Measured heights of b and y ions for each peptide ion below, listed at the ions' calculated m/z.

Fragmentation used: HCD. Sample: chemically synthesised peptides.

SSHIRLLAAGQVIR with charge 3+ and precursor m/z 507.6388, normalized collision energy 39
175.07	15	b2
175.12	95	y1
258.17	2	y4++
286.68	1	y5++
288.20	31	y2
291.16	100	b5++
312.13	30	b3
322.20	2	y6++
347.70	48	b6++
387.27	45	y3
404.25	24	b7++
425.21	5	b4
439.76	18	b8++
475.28	3	b9++
503.79	2	b10++
515.33	21	y4
548.85	33	y10++
567.82	1	b11++
572.35	86	y5
581.32	28	b5
605.39	90	y11++
643.39	64	y6
673.92	43	y12++
694.40	18	b6
714.43	64	y7
717.44	9	y13++
807.48	8	b7
827.51	12	y8
878.52	9	b8
940.59	11	y9
949.56	2	b9
1006.58	4	b10
1134.64	2	b11

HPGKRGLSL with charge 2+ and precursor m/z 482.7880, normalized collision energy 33
110.07	70	immonium H
132.10	1	y1
219.13	2	y2
235.12	32	b2
373.72	2	b7++
414.26	69	y8++
417.24	19	b8++
545.34	3	y5
673.44	6	y6
730.46	36	y7
827.51	100	y8

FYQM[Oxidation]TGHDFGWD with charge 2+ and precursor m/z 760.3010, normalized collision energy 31
134.04	25	y1
311.14	96	b2
320.12	61	y2
439.20	44	b3
498.70	36	b8++
605.24	23	y10++
776.30	44	y6
833.32	38	y7
934.37	64	y8
996.39	29	b8
1081.40	71	y9
1143.46	22	b9
1200.48	100	b10
1209.46	25	y10

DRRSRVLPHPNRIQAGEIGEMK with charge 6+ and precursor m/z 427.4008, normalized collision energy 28
147.11	48	y1
232.61	11	y4++
278.15	100	y2
289.15	6	y5++
295.18	4	b7+++
327.53	18	b8+++
373.22	41	b9+++
407.20	10	y3
481.59	41	y13+++
490.79	14	b8++
559.32	40	b9++
576.00	5	b14+++
577.30	18	y5
618.68	23	b16+++
661.70	54	b17+++
673.35	9	y12++
718.40	6	b19+++
721.87	5	y13++

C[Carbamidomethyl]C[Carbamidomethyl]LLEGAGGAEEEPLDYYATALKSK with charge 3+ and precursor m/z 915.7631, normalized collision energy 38
147.11	14	y1
234.14	24	y2
321.07	100	b2
362.24	22	y3
434.15	84	b3
475.32	23	y4
546.36	16	y5
547.24	10	b4
647.41	16	y6
676.28	7	b5
718.45	21	y7
733.30	13	b6
881.51	20	y8
1044.57	13	y9
1159.60	15	y10
1272.68	8	y11
1369.74	20	y12
1627.82	6	y14

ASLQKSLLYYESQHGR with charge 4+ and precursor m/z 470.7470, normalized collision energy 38
159.08	16	b2
175.12	18	y1
185.10	7	y3++
232.14	33	y2
249.13	1	y4++
272.16	2	b3
292.65	14	y5++
357.17	9	y6++
369.20	44	y3
400.22	6	b4
421.26	2	b8++
438.70	20	y7++
497.26	20	y4
520.23	9	y8++
528.31	4	b5
576.78	2	y9++
584.29	100	y5
615.35	12	b6
713.33	81	y6
728.43	5	b7
740.88	1	y12++
841.51	1	b8
876.40	53	y7
1039.46	22	y8
1152.54	5	y9
1265.63	1	y10
1352.66	2	y11

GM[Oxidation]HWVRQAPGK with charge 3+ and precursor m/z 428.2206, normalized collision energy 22
147.11	9	y1
204.13	2	y2
205.06	13	b2
301.19	5	y3
328.70	6	y6++
342.12	4	b3
378.23	11	y7++
392.19	4	b6++
456.22	3	b7++
471.27	34	y8++
491.74	21	b8++
539.80	100	y9++
568.77	30	b10++
613.32	3	y10++

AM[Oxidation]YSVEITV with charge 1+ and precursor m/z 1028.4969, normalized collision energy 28
219.08	94	b2
219.13	15	y2
382.14	74	b3
469.18	46	b4
568.24	31	b5
697.29	100	b6
810.37	37	b7
911.42	22	b8

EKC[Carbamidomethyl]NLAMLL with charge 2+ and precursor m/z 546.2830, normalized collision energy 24
132.10	48	y1
245.19	88	y2
358.67	10	b6++
376.23	13	y3
424.19	25	b7++
480.74	21	b8++
645.30	7	b5
716.34	29	b6
847.38	100	b7
960.46	39	b8

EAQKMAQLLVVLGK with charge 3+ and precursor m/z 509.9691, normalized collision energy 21
147.11	1	y1
201.09	2	b2
204.13	9	y2
258.18	7	y5++
314.72	14	y6++
317.22	14	y3
371.27	8	y7++
394.19	5	b7++
416.29	35	y4
435.29	4	y8++
450.73	7	b8++
507.28	5	b9++
515.36	100	y5
536.33	1	y10++
556.81	3	b10++
600.38	12	y11++
606.34	1	b11++
628.44	67	y6
659.32	3	b6
664.41	23	y12++
699.93	3	y13++
741.52	39	y7
787.38	8	b7
869.58	4	y8
900.46	8	b8
1013.54	1	b9

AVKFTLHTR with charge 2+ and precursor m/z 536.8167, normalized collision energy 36
171.11	6	b2
175.12	38	y1
276.17	8	y2
413.23	13	y3
446.28	8	b4
451.76	17	y7++
526.31	17	y4
627.36	60	y5
774.43	100	y6
902.52	36	y7

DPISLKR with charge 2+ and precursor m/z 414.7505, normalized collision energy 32
175.12	18	y1
213.09	19	b2
252.17	2	y4++
303.21	5	y2
308.71	4	y5++
326.17	4	b3
357.24	41	y6++
413.20	2	b4
416.30	11	y3
503.33	100	y4
616.41	45	y5
713.47	3	y6

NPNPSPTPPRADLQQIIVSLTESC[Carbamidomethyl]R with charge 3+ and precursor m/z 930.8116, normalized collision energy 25
175.12	2	y1
212.10	60	b2
326.15	26	b3
335.15	2	y2
422.18	6	y3
423.20	1	b4
476.23	1	y8++
510.23	13	b5
532.77	2	y9++
551.22	7	y4
589.32	1	y10++
622.80	2	b12++
652.27	18	y5
653.35	2	y11++
679.35	2	b13++
708.33	4	b7
717.37	1	y12++
743.38	6	b14++
765.36	11	y6
807.41	17	b15++
852.39	37	y7
863.95	35	b16++
920.49	28	b17++
945.00	1	y16++
951.46	39	y8
970.02	14	b18++
993.53	1	y17++
1013.54	5	b19++
1042.05	12	y18++
1064.54	30	y9
1070.08	2	b20++
1092.58	1	y19++
1120.61	2	b21++
1129.57	1	b11
1141.10	41	y20++
1177.62	7	y10
1184.62	9	y21++
1185.13	16	b22++
1233.14	100	y22++
1244.60	1	b12
1290.17	9	y23++
1305.68	3	y11
1357.69	1	b13
1433.74	1	y12
1485.74	1	b14
1546.83	1	y13
1613.80	1	b15
1726.89	1	b16